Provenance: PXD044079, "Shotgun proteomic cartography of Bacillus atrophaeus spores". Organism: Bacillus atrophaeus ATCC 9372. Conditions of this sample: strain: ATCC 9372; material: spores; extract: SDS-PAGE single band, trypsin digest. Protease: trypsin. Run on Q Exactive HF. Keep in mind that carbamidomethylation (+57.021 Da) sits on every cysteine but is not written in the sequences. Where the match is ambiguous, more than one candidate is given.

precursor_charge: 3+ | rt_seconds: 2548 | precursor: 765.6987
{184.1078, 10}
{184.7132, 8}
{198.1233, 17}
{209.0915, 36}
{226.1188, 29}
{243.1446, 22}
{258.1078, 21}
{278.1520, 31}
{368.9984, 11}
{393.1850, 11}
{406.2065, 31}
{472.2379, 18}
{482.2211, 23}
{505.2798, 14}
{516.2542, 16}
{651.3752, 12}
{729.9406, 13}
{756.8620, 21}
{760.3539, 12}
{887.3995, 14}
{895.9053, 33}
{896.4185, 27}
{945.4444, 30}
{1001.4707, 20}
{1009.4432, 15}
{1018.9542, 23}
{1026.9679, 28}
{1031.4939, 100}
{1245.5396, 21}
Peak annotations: 278.1520 -> y2 +MK, 393.1850 -> y3 +D, 1001.4707 -> y8, 1245.5396 -> y10 +DE, 895.9053 -> y15^2, 945.4444 -> y16^2 +V, 1026.9679 -> y17^2 +Y, 243.1446 -> b2 +NK, 406.2065 -> b3 +Y, 505.2798 -> b4 +V, 887.3995 -> y15-NH3^2, 226.1188 -> b2-NH3
Proposed sequence: NKYVGFNVQDETQNHKDMK
Certainty: good
Not ruled out: n/a
Theoretical neutral mass: 2294.0750 Da; Precursor mass error: -0.3 ppm; Cleavages seen: 7 of 18; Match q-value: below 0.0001; Protein match: ClpC (BATR1942_19040, A0ABN3ZFB9); Neutral mass: 2294.074 Da; Order not fixed by the main ion series: N1-K2, G5-Q9, D10-E11, T12-K16, M18-K19